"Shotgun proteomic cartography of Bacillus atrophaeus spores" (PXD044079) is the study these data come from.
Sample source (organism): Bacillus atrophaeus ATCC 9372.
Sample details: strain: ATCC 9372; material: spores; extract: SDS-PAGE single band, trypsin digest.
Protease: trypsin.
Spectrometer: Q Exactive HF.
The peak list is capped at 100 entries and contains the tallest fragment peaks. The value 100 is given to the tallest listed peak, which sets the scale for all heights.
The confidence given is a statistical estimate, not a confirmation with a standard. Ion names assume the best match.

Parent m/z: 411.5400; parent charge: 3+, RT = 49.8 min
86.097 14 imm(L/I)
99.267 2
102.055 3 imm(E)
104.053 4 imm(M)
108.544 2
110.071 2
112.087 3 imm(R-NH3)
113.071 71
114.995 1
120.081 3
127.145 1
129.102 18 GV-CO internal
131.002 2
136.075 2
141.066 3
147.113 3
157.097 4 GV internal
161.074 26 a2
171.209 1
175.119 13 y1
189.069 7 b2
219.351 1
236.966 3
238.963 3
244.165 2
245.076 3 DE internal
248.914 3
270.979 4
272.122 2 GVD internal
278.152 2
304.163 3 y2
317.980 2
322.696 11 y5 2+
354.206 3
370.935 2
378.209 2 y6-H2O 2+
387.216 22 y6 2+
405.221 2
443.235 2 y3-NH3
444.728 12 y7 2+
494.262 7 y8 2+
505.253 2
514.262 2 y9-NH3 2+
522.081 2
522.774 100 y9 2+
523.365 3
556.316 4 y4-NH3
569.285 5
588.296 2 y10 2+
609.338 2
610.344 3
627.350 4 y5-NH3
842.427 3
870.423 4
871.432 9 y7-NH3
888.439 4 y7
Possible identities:
1. GMGVDEALRER: 0.99
PTMs: none
Elemental formula: C49H85N17O18S
Mass error: +0.2 ppm
Explained intensity: 66%
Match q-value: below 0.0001
Stretches of unproven order: A7-R9